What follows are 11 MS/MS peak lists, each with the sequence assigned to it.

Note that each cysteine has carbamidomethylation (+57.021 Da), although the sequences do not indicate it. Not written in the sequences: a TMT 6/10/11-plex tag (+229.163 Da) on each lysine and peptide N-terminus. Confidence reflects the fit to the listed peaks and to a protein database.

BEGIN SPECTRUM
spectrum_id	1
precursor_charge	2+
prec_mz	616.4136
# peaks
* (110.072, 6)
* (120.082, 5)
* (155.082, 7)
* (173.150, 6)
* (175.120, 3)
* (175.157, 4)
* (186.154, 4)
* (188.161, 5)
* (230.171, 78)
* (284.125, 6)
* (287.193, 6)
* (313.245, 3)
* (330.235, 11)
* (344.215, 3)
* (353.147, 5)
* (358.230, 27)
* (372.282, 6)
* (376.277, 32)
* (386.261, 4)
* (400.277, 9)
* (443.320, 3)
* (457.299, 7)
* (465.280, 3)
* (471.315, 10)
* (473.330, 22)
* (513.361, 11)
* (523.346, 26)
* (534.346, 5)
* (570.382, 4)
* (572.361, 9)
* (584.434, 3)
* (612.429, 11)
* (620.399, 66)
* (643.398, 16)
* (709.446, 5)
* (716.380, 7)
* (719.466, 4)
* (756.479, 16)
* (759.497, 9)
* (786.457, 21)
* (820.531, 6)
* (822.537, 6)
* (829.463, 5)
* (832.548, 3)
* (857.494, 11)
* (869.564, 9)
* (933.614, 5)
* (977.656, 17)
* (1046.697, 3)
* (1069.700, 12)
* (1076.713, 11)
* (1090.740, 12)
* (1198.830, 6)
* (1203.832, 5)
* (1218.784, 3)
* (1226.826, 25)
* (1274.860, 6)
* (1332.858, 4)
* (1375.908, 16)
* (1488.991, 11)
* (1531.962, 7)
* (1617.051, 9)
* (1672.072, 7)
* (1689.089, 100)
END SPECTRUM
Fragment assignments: {"y(1)": 376.277, "y(2)": 473.330, "y(3)": 620.399, "y(4)": 719.466, "y(5)": 832.548, "b(1)": 287.193, "b(2)": 400.277, "b(3)": 513.361, "b(4)": 612.429, "b(5)": 759.497, "a(2)": 372.282, "a(4)": 584.434, "imm F": 120.082, "cleaved tag": 230.171}
Likeliest peptide: GILVFPK [very high, 99%]
Bonds covered: 6 of 6 | Precursor neutral mass: 1230.813 Da

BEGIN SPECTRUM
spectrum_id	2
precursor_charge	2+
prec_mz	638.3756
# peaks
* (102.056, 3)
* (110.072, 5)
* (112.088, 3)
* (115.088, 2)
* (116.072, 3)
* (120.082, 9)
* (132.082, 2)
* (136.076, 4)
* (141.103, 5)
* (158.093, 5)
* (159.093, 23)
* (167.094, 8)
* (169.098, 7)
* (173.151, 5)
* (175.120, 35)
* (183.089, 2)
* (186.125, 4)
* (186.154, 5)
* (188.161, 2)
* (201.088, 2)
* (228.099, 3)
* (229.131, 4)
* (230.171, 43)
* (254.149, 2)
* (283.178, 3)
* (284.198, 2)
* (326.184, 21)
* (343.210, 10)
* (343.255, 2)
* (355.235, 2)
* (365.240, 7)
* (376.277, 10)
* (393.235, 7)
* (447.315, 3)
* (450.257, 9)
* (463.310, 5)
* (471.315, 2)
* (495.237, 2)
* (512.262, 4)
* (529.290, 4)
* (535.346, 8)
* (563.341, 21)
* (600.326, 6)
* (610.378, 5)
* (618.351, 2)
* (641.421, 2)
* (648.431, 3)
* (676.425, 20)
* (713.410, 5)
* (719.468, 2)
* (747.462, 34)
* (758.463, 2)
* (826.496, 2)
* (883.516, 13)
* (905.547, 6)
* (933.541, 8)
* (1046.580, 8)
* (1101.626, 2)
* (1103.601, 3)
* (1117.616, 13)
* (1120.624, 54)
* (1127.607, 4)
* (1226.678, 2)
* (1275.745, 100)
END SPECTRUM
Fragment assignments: {"y(1)": 175.120, "y(3)": 343.210, "y(4)": 529.290, "y(5)": 600.326, "y(6)": 713.410, "y(7)": 826.496, "y(8)": 883.516, "b(1)": 393.235, "b(2)": 450.257, "b(3)": 563.341, "b(4)": 676.425, "b(5)": 747.462, "b(6)": 933.541, "b(8)": 1101.626, "y(1)-NH3": 158.093, "y(2)-NH3": 229.131, "y(3)-NH3": 326.184, "y(4)-NH3": 512.262, "a(1)": 365.240, "a(3)": 535.346, "a(4)": 648.431, "a(5)": 719.468, "a(6)": 905.547, "precursor": 1275.745, "internal PA-CO": 141.103, "internal PA": 169.098, "internal GLI": 284.198, "internal GLIA": 355.235, "imm R-NH3": 112.088, "imm Y": 136.076, "imm W": 159.093, "cleaved tag": 230.171}
Likeliest peptide: YGLIAWPAR [very high, 99%]
Bonds covered: 7 of 8 | Precursor neutral mass: 1274.737 Da

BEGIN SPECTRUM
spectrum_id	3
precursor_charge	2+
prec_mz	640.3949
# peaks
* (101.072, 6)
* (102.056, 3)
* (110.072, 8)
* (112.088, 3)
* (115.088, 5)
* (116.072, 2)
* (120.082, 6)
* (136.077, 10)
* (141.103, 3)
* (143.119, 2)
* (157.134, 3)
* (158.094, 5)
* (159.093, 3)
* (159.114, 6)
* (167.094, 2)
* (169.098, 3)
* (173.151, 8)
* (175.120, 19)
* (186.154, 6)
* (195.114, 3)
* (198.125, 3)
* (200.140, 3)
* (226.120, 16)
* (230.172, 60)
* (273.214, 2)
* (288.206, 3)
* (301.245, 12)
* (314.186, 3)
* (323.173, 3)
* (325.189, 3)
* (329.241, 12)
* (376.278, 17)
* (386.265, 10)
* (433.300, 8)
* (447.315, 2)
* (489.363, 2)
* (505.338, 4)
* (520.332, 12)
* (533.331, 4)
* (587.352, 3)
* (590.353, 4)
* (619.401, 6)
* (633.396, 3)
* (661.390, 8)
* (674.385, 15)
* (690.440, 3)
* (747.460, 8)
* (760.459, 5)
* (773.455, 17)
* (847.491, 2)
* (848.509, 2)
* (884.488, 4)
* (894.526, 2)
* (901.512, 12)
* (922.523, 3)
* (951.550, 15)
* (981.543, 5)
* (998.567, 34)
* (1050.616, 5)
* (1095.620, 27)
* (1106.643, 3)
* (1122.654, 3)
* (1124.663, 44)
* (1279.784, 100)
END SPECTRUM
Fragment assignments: {"y(1)": 376.278, "y(2)": 433.300, "y(3)": 520.332, "y(4)": 619.401, "y(5)": 690.440, "y(6)": 747.460, "y(7)": 894.526, "y(8)": 951.550, "b(1)": 329.241, "b(2)": 386.265, "b(3)": 533.331, "b(4)": 590.353, "b(5)": 661.390, "b(6)": 760.459, "b(7)": 847.491, "a(1)": 301.245, "a(3)": 505.338, "a(5)": 633.396, "precursor": 1279.784, "imm F": 120.082, "cleaved tag": 230.172}
Likeliest peptide: VGFGAVSGK [very high, 99%]
Bonds covered: 8 of 8 | Precursor neutral mass: 1278.775 Da

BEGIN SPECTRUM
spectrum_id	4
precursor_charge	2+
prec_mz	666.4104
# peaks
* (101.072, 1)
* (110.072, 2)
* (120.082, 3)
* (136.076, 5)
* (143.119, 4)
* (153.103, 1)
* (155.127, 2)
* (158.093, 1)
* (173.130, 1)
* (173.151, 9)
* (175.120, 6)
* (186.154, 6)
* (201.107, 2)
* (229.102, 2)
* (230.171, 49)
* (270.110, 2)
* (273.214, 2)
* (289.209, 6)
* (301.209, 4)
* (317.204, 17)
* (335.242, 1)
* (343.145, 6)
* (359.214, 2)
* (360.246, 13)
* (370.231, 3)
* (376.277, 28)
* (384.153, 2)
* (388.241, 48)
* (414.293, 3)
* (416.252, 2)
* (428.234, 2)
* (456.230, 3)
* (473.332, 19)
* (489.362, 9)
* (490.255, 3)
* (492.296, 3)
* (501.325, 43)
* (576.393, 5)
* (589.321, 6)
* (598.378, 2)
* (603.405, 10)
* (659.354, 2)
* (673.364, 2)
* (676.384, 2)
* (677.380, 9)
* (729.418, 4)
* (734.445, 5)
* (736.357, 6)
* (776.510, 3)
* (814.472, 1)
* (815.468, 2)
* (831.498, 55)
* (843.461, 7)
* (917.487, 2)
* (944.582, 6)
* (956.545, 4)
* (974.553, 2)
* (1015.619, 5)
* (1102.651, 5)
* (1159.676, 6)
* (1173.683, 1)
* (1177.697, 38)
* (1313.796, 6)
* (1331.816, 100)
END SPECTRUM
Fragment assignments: {"y(1)": 376.277, "y(2)": 489.362, "y(3)": 603.405, "y(4)": 734.445, "y(5)": 831.498, "y(5)^2": 416.252, "y(6)": 944.582, "y(7)": 1015.619, "b(1)": 317.204, "b(2)": 388.241, "b(3)": 501.325, "b(4)": 598.378, "b(5)": 729.418, "b(6)": 843.461, "b(7)": 956.545, "y(4)-NH3^2": 359.214, "y(5)-NH3": 814.472, "b(2)-H2O": 370.231, "a(1)": 289.209, "a(2)": 360.246, "a(3)": 473.332, "a(6)": 815.468, "precursor": 1331.816, "internal PM-CO": 201.107, "internal PM": 229.102, "internal PMN": 343.145, "internal LPMN": 456.230, "cleaved tag": 230.171}
Likeliest peptide: SALPMNLK [very high, 99%]
Bonds covered: 7 of 7 | Precursor neutral mass: 1330.806 Da

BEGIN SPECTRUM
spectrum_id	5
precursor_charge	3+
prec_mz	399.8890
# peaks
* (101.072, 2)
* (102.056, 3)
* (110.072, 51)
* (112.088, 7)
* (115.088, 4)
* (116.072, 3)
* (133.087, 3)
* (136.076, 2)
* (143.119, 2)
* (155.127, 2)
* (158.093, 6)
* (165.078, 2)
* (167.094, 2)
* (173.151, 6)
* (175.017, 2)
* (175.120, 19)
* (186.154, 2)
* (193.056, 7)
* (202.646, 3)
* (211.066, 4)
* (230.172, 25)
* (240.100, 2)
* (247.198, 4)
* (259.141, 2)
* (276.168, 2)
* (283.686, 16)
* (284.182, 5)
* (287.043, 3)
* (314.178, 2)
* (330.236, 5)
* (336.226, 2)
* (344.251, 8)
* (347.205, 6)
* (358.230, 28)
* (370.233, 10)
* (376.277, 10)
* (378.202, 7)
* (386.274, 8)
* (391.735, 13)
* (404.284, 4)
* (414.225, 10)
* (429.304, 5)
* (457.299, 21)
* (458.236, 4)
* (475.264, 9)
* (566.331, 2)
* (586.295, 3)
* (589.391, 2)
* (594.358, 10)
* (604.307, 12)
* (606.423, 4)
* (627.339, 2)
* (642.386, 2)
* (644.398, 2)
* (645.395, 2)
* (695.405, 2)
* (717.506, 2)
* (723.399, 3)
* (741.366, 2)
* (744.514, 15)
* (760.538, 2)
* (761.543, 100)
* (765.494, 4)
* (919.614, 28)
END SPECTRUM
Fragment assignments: {"y(1)": 175.120, "y(2)": 276.168, "y(3)": 347.205, "y(4)": 475.264, "y(5)": 604.307, "y(6)": 741.366, "b(1)": 358.230, "b(2)": 457.299, "b(3)": 594.358, "b(4)": 723.399, "y(1)-NH3": 158.093, "y(2)-NH3": 259.141, "y(4)-NH3": 458.236, "y(5)-H2O": 586.295, "a(1)": 330.236, "a(2)": 429.304, "a(4)": 695.405, "imm Q": 101.072, "imm E": 102.056, "imm H": 110.072, "imm R-NH3": 112.088, "cleaved tag": 230.172}
Likeliest peptide: QVHEQATR [very high, 99%]
Bonds covered: 7 of 7 | Precursor neutral mass: 1196.645 Da

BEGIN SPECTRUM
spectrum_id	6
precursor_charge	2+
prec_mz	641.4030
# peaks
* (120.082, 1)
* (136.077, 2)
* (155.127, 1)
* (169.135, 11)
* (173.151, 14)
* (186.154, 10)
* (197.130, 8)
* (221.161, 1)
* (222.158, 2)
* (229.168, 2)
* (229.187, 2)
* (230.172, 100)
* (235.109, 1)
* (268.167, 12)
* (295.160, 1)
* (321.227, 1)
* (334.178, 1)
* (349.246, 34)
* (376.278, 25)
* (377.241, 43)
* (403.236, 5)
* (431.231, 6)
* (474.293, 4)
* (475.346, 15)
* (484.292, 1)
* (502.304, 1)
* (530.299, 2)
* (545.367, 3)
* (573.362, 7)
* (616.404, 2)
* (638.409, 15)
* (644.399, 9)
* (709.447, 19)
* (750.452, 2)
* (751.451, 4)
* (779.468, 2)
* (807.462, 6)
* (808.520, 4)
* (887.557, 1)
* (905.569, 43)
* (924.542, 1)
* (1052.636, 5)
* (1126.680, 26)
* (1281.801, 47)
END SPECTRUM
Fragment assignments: {"y(1)": 376.278, "y(2)": 475.346, "y(3)": 638.409, "y(4)": 709.447, "y(5)": 808.520, "y(6)": 905.569, "b(1)": 377.241, "b(2)": 474.293, "b(3)": 573.362, "b(4)": 644.399, "b(5)": 807.462, "a(1)": 349.246, "a(3)": 545.367, "a(4)": 616.404, "a(5)": 779.468, "precursor": 1281.801, "internal PV-CO": 169.135, "internal PV": 197.130, "internal AY": 235.109, "internal PVA": 268.167, "internal VAY": 334.178, "internal PVAY": 431.231, "internal PVAYV": 530.299, "imm F": 120.082, "imm Y": 136.077, "cleaved tag": 230.172}
Likeliest peptide: FPVAYVK [very high, 99%]
Bonds covered: 6 of 6 | Precursor neutral mass: 1280.791 Da

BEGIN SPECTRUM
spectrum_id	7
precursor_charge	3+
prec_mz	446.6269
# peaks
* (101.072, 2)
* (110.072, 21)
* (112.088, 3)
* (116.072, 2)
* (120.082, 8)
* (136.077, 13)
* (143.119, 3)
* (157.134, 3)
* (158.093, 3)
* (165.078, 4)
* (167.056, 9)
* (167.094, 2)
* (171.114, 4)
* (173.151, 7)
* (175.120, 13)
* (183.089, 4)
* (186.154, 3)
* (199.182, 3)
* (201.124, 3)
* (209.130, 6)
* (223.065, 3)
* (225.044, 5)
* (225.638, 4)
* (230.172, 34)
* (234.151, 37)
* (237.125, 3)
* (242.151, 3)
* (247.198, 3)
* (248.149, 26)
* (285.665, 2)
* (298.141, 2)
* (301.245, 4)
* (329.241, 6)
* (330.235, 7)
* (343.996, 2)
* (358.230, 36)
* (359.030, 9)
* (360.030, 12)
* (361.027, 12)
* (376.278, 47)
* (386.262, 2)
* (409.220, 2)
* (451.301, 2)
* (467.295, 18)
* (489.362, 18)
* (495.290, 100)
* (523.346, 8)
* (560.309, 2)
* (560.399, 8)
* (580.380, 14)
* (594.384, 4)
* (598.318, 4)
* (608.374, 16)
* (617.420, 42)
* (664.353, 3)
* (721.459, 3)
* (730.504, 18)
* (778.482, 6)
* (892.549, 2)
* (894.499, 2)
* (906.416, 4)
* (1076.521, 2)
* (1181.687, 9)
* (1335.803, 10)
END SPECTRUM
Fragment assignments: {"y(1)": 376.278, "y(2)": 489.362, "y(3)": 560.399, "y(4)": 617.420, "y(5)": 730.504, "b(1)": 358.230, "b(2)": 495.290, "b(2)^2": 248.149, "b(3)": 608.374, "b(4)": 721.459, "b(5)": 778.482, "a(1)": 330.235, "a(2)": 467.295, "a(3)": 580.380, "internal LG-CO": 143.119, "internal LG": 171.114, "internal LGA": 242.151, "imm Q": 101.072, "imm H": 110.072, "cleaved tag": 230.172}
Likeliest peptide: QHILGAIK [very high, 99%]
Bonds covered: 7 of 7 | Precursor neutral mass: 1336.859 Da

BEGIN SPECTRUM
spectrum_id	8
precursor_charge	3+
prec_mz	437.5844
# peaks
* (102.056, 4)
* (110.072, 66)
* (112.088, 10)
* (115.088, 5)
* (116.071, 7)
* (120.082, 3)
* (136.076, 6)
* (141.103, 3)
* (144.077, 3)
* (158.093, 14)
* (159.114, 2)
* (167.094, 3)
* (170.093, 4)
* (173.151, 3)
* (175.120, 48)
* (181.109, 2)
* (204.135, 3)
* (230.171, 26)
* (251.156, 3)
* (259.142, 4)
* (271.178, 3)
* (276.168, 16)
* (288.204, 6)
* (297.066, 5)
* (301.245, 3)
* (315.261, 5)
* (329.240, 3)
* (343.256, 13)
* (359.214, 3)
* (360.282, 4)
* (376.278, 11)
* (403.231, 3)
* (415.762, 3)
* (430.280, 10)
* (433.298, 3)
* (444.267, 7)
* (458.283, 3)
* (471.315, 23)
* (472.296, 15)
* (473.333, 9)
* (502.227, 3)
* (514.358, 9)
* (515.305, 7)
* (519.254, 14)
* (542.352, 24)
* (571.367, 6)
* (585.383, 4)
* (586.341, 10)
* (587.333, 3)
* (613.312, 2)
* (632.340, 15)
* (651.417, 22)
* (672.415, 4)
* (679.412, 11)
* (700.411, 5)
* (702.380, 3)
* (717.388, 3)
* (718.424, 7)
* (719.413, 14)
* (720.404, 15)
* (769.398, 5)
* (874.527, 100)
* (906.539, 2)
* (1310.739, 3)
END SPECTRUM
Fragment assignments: {"y(1)": 175.120, "y(2)": 276.168, "y(4)": 519.254, "y(5)": 632.340, "y(6)": 769.398, "b(1)": 343.256, "b(2)": 471.315, "b(3)": 542.352, "b(4)": 679.412, "b(6)": 906.539, "y(1)-NH3": 158.093, "y(2)-NH3": 259.142, "y(4)-NH3": 502.227, "a(1)": 315.261, "a(3)": 514.358, "a(4)": 651.417, "precursor": 1310.739, "imm E": 102.056, "imm H": 110.072, "imm R-NH3": 112.088, "cleaved tag": 230.171}
Likeliest peptide: LQAHLNETR [very high, 99%]
Bonds covered: 8 of 8 | Precursor neutral mass: 1309.731 Da

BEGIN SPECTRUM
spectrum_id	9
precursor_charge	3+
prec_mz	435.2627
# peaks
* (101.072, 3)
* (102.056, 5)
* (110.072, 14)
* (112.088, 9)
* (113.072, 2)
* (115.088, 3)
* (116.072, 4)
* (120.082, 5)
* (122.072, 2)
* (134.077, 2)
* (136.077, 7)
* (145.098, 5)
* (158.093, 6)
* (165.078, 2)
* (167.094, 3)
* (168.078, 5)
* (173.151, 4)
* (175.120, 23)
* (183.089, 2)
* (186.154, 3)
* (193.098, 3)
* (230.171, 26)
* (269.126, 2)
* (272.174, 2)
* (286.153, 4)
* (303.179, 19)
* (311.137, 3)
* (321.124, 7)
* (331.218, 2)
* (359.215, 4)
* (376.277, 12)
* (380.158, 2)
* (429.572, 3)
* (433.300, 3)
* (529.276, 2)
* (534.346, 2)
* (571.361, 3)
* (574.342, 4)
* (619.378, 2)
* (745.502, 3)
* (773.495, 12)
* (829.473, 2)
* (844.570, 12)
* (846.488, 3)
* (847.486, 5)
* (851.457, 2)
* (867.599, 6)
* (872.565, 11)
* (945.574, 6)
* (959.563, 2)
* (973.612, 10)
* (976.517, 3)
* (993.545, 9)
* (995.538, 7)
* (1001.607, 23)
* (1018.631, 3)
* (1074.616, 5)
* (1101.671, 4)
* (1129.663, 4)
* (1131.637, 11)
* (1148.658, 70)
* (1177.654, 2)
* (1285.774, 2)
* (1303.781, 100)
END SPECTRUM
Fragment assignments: {"y(1)": 175.120, "y(2)": 303.179, "y(6)": 945.574, "b(1)": 359.215, "b(3)": 773.495, "b(4)": 872.565, "b(5)": 1001.607, "b(6)": 1129.663, "y(1)-NH3": 158.093, "y(2)-NH3": 286.153, "a(1)": 331.218, "a(3)": 745.502, "a(4)": 844.570, "a(5)": 973.612, "a(6)": 1101.671, "precursor": 1303.781, "imm Q": 101.072, "imm E": 102.056, "imm R-NH3": 112.088, "cleaved tag": 230.171}
Likeliest peptide: EGKVEQR [high, 95%]
Bonds covered: 5 of 6 | Precursor neutral mass: 1302.766 Da

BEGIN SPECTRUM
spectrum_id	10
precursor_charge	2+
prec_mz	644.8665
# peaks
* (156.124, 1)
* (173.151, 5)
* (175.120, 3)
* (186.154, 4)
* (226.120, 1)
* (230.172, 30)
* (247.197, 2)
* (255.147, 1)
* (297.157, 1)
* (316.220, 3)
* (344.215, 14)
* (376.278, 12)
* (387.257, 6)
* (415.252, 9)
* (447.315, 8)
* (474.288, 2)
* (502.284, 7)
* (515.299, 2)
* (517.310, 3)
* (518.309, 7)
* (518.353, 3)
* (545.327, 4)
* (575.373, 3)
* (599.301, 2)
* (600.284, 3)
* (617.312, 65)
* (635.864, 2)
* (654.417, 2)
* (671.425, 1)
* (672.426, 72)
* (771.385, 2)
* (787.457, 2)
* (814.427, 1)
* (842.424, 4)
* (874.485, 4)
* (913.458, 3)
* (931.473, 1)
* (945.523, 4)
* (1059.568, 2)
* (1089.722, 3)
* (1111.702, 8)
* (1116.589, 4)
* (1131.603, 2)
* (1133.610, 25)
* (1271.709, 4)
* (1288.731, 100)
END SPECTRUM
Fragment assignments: {"y(1)": 376.278, "y(2)": 447.315, "y(3)": 518.353, "y(4)": 575.373, "y(5)": 672.426, "y(6)": 787.457, "y(7)": 874.485, "y(8)": 945.523, "b(1)": 344.215, "b(2)": 415.252, "b(3)": 502.284, "b(4)": 617.312, "b(6)": 771.385, "b(7)": 842.424, "b(8)": 913.458, "b(4)-H2O": 599.301, "b(4)-NH3": 600.284, "a(1)": 316.220, "a(2)": 387.257, "a(3)": 474.288, "a(7)": 814.427, "precursor-H2O^2": 635.864, "precursor": 1288.731, "internal PGA": 226.120, "internal PGAA": 297.157, "cleaved tag": 230.172}
Likeliest peptide: NASDPGAAK [very high, 99%]
Bonds covered: 8 of 8 | Precursor neutral mass: 1287.718 Da

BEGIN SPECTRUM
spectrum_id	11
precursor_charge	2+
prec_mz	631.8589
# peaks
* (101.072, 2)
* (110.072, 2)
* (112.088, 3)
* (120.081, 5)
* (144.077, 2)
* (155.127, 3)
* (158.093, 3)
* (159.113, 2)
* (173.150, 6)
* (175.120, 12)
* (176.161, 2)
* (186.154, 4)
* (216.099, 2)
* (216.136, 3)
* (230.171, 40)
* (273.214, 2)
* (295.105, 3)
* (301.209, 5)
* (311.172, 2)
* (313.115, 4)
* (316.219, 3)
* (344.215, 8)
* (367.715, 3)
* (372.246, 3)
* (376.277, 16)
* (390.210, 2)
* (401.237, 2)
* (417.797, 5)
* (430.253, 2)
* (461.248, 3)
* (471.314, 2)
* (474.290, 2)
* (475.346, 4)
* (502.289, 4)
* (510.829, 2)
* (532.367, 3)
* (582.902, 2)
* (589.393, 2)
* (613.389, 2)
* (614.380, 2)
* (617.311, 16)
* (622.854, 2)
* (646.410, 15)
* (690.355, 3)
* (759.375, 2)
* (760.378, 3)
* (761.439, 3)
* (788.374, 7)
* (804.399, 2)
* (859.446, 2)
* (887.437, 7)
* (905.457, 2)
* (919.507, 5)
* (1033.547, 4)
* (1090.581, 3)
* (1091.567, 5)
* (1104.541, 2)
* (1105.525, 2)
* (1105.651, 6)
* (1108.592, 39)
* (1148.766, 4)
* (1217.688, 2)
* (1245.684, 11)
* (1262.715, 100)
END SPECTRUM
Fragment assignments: {"y(1)": 376.277, "y(2)": 475.346, "y(3)": 589.393, "y(4)": 646.410, "y(5)": 761.439, "y(7)": 919.507, "b(1)": 344.215, "b(2)": 401.237, "b(3)": 502.289, "b(4)": 617.311, "b(6)": 788.374, "a(1)": 316.219, "a(3)": 474.290, "a(6)": 760.378, "precursor-H2O^2": 622.854, "precursor": 1262.715, "cleaved tag": 230.171}
Likeliest peptide: NGTDGNVK [very high, 99%]
Bonds covered: 7 of 7 | Precursor neutral mass: 1261.703 Da

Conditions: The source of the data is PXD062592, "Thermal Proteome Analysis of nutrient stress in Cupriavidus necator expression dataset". Material from Cupriavidus necator H16 was analysed. Digest: trypsin. Source instrument: Q Exactive. Peaks come from MaxQuant's processed lists, in which most multiply charged fragments are given as 1+.